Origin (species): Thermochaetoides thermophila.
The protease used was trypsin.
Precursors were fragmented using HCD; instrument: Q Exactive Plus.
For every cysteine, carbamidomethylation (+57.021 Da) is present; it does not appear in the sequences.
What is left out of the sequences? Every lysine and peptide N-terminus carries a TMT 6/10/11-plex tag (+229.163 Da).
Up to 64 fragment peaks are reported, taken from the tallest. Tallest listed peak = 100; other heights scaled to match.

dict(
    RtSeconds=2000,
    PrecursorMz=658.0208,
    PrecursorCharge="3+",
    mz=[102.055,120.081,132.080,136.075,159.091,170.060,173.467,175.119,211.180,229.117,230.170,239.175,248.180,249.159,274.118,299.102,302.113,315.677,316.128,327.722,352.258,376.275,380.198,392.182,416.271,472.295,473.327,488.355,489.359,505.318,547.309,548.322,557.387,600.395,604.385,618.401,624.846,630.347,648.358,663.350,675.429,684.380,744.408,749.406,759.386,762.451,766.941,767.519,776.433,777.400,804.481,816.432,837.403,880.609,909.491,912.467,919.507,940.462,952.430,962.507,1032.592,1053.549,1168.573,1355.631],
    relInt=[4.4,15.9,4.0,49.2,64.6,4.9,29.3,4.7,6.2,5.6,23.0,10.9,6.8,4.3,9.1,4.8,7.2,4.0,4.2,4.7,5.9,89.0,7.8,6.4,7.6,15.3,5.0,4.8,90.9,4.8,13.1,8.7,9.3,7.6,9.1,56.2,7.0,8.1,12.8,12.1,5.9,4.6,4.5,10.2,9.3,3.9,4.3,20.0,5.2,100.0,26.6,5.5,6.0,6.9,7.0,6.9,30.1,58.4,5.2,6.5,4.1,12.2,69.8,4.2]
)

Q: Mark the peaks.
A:
ion	m/z
y1 +K	376.275
y2 +I	489.359
y3 +E	618.401
y4 +W	804.481
y5 +D	919.507
y6 +L	1032.592
b2 +SV	416.271
b3 +M	547.309
b4 +T	648.358
b5 +E	777.400
b6 +Y	940.462
b7 +L	1053.549
b8 +D	1168.573
y3-H2O	600.395
b4-H2O	630.347
b5-H2O	759.386
a5	749.406
a6	912.467
int(LD)	229.117
int(DW-CO)	274.118
int(DW)	302.113
int(WE)	316.128
int(YLD)	392.182
immonium E	102.055
immonium Y	136.075
immonium W	159.091
tag ion	230.170

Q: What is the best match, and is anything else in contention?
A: SVMTEYLDWEIK
Est. probability: 99%

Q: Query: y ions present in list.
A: y1, y2, y3, y4, y5 and y6.

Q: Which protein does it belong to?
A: U4/U6 snRNA-associated-splicing factor PRP24 (CTHT_0047040, G0S9S9, Chaetomium thermophilum), residues 209 to 220.